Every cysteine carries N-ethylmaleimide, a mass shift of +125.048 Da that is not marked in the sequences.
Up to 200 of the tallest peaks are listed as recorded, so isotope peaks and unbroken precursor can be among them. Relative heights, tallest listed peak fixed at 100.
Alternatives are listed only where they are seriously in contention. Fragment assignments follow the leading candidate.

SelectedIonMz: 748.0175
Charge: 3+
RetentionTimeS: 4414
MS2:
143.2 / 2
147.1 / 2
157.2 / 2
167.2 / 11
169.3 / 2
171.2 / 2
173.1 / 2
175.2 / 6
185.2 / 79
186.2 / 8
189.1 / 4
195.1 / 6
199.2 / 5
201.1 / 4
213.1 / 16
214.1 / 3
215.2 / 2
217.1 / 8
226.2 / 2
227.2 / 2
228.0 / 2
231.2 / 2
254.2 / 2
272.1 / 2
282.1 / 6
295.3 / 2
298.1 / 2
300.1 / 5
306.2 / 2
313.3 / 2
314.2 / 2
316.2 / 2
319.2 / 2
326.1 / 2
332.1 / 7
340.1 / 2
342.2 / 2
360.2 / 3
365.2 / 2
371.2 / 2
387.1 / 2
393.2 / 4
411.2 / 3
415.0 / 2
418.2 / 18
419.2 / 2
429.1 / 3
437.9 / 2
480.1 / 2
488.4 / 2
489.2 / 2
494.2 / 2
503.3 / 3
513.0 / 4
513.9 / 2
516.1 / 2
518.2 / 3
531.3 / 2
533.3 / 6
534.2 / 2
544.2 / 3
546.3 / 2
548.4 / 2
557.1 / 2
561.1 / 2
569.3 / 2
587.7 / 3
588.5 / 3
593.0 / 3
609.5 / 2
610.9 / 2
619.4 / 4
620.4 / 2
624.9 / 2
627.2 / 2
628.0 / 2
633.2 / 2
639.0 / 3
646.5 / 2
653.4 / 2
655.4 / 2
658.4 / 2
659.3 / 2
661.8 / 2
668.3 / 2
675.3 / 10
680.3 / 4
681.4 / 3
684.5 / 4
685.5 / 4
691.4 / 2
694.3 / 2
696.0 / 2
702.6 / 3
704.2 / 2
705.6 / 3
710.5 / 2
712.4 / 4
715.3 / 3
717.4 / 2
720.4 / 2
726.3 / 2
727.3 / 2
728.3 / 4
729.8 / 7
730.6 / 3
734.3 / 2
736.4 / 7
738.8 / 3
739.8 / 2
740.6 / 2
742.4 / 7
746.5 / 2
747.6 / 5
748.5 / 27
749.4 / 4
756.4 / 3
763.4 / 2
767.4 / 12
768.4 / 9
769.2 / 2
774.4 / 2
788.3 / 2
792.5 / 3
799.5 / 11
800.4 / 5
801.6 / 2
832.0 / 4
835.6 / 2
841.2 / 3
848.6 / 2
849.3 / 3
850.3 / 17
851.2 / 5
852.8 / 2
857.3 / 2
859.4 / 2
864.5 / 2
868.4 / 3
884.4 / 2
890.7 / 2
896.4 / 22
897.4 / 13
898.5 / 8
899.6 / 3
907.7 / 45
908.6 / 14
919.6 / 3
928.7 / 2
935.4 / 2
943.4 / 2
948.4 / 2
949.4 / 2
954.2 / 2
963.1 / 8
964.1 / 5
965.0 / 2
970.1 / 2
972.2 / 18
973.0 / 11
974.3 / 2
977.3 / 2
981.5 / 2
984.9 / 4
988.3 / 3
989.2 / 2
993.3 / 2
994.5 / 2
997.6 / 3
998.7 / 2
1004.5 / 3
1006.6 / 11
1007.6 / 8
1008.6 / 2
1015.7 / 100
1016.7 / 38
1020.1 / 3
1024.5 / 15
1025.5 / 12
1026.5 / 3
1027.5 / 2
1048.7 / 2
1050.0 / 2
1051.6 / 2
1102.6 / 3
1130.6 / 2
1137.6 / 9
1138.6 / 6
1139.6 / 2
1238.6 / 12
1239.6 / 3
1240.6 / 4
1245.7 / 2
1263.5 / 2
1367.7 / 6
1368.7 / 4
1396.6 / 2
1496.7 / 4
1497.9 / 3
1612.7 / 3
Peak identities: 1015.7 y18++, 185.2 a2+, 907.7 y16++, 896.4 y8+, 418.2 y4+, 972.2 y17++, 850.3 y15++, 213.1 b2+, 1024.5 y9+, 897.4 y8+ isotope, 767.4 y7+, 1238.6 y11+, 1025.5 y9+ isotope, 1006.6 y18-H2O++ or y9-H2O+, 799.5 y14++, 675.3 y12-H2O++, 1137.6 y10+, 1367.7 y12+, 1138.6 y10+ isotope, 175.2 y1+, 282.1 b3-H2O+, 195.1 b2-H2O+, 300.1 b3+, 1368.7 y12+ isotope, 680.3 y6+, 1496.7 y13+, 728.3 b7-H2O+, 1497.9 y13+ isotope, 411.2 b4-H2O+, 429.1 b4+, 1239.6 y11+ isotope, 544.2 b5+, 569.3 y10++, 419.2 y4+ isotope, 272.1 a3+, 857.3 b8-H2O+
Possible identities:
- (ac)-GLSEDTTEETLKESFDGSVR (prob. 80%)
- something unlisted (prob. 20%)
Precursor neutral mass: 2241.031 Da

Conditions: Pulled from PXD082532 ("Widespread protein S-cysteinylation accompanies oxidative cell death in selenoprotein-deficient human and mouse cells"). Species in the dataset: Homo sapiens and Mus musculus. Conditions of this sample: extract: in-gel tryptic digest. Enzyme: trypsin. The instrument was Orbitrap Fusion Lumos, and the fragmentation method was HCD. The fragment scans are low resolution (about ±0.5 m/z).